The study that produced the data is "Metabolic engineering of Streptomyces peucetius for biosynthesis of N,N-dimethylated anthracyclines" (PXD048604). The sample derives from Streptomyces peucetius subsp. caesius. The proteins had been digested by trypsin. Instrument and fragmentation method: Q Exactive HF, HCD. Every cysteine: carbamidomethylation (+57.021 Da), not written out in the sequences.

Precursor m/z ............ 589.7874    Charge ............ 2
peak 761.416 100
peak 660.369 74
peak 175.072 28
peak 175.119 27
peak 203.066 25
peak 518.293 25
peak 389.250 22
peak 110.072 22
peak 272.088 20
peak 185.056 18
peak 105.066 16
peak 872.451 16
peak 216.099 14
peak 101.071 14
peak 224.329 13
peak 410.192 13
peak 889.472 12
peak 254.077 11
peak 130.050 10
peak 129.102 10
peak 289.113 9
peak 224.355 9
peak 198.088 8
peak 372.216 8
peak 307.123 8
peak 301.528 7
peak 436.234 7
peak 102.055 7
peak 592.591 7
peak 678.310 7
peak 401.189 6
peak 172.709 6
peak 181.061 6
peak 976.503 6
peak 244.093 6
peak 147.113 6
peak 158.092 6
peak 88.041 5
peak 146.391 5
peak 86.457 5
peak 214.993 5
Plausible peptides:
- DSSQTAAETLR, 0.99
Modified residues: none
Calculated monoisotopic mass: 1177.5575 Da
Precursor error: +2.3 ppm
Explained intensity: 69%
Neutral mass: 1177.560 Da
Annotation: 175.119 (y1), 389.250 (y3), 518.293 (y4), 660.369 (y6), 761.416 (y7), 889.472 (y8), 976.503 (y9), 203.066 (b2), 158.092 (y1-NH3), 872.451 (y8-NH3), 436.234 (y8-H2O^2), 185.056 (b2-H2O), 272.088 (b3-H2O), 88.041 (a1), 175.072 (a2), 198.088 (SQ-H2O internal), 216.099 (SQ internal), 101.071 (Q immonium), 102.055 (E immonium)